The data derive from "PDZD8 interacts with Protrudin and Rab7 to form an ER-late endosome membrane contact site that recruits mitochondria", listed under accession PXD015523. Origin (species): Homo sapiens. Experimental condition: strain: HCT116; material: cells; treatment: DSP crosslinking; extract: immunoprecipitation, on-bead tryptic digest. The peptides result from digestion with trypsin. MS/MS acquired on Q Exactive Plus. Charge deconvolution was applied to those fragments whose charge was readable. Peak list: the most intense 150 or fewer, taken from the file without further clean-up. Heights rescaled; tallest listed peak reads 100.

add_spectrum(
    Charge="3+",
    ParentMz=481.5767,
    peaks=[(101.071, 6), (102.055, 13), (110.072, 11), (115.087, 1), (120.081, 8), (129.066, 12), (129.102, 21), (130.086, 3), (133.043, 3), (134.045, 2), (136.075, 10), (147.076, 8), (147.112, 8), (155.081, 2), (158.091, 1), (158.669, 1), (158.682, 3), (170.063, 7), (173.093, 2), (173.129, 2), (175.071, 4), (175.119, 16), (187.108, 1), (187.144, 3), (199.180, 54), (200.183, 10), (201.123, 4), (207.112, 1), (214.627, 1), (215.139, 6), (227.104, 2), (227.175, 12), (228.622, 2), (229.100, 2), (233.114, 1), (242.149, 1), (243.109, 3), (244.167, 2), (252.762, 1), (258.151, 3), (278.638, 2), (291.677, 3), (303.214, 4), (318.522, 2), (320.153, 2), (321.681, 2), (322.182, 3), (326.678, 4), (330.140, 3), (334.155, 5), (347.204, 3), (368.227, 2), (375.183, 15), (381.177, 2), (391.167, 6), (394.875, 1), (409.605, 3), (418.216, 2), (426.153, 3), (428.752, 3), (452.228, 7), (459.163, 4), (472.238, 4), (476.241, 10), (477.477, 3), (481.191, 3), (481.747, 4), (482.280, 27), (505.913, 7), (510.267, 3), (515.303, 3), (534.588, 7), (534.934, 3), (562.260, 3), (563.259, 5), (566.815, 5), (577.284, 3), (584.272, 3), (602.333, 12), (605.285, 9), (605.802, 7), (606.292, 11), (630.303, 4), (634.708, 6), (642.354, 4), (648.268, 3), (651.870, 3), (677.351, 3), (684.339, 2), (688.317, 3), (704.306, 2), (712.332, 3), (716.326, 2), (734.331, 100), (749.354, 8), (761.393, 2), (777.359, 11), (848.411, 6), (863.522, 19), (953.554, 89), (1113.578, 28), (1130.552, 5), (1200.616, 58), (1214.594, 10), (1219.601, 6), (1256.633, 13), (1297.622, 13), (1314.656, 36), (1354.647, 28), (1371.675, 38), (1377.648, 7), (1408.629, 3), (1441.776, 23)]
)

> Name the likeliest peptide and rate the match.
#1 AGNSC(cam)PELVPSRR, probability 0.99

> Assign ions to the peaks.
- y1, 175.12
- y4, 515.30
- y4^2, 258.15
- y7^2, 428.75
- y8, 953.55
- y9, 1113.58
- y10, 1200.62
- y11, 1314.66
- y12, 1371.68
- b2, 129.07
- b3, 243.11
- b4, 330.14
- y1-17, 158.09
- y11-17, 1297.62
- y12-17, 1354.65
- a2, 101.07
- int NSC(cam)P, 459.16
- immonium E, 102.06
- immonium C(cam), 133.04

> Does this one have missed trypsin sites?
missed=1; after R12.

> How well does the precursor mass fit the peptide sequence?
The m/z calculates to 481.5771, so the error is -0.9 ppm.

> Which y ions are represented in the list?
y1, y4, y7, y8, y9, y10, y11 and y12.